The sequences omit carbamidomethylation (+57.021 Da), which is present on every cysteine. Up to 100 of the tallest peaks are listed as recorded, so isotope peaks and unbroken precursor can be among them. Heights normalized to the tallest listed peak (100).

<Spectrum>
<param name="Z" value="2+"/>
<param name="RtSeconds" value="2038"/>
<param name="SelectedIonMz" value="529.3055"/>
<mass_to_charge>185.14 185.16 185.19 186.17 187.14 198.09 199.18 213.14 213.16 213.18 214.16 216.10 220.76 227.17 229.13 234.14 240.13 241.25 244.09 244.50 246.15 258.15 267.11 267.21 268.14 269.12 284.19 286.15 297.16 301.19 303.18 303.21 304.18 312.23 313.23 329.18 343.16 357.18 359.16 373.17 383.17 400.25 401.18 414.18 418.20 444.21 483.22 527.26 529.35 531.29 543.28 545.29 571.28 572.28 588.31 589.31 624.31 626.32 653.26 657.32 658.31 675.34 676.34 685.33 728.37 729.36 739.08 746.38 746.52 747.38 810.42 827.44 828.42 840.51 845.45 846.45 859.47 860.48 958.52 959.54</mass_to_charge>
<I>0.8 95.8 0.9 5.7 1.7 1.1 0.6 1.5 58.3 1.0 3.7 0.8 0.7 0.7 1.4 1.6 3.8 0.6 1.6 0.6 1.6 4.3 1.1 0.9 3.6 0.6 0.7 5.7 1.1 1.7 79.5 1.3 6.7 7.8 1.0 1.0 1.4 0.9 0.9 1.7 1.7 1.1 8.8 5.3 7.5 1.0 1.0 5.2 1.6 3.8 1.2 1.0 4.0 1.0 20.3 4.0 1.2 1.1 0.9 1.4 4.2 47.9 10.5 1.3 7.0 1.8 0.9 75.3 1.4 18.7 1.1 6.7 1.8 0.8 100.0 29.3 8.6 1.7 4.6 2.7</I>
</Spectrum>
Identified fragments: a2 185.16 | a2 isotope 186.17 | int ASG-H2O 198.09 | b2 213.16 | b2 isotope 214.16 | int ASG 216.10 | y2-NH3 229.13 | int VAS-H2O 240.13 | int DGA 244.09 | y2 246.15 | int VAS 258.15 | int IVA 284.19 | y3-NH3 286.15 | y3 303.18 | y3 isotope 304.18 | b3 312.23 | b3 isotope 313.23 | int ASGL 329.18 | int GLDG 343.16 | int SGLD 373.17 | y4-NH3 401.18 | y4 418.20 | y5 531.29 | y6-NH3 571.28 | y6-NH3 isotope 572.28 | y6 588.31 | y6 isotope 589.31 | y7-NH3 658.31 | y7 675.34 | y7 isotope 676.34 | y8-H2O 728.37 | y8 746.38 | y8 isotope 747.38 | y9-H2O 827.44 | y9-NH3 828.42 | y9 845.45 | y9 isotope 846.45 | y10 958.52
Interpretation: VIVASGLDGAR (99%)
PTMs: none
Calculated mass: 1056.5928 Da
Mass error: +3.5 ppm
Intensity explained: 91%
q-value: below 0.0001
Protein match: 3-oxo-5-alpha-steroid 4-dehydrogenase (LMXM_25_1770, E9AXQ9)
Residues: 3-13
Order not fixed by the main ion series: A10-R11

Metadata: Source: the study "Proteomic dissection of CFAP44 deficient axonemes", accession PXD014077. Sample organism: Leishmania mexicana MHOM/GT/2001/U1103. The sample: strain: MHOM/GT/2001/U1103 Cas9 T7; material: flagellar skeletons (axonemes) of promastigotes; genotype: parental (Cas9 T7); extract: detergent- and salt-insoluble flagellar skeleton fraction. Peptides were produced with trypsin as the protease. The instrument in this experiment was Q Exactive; ions were fragmented by HCD.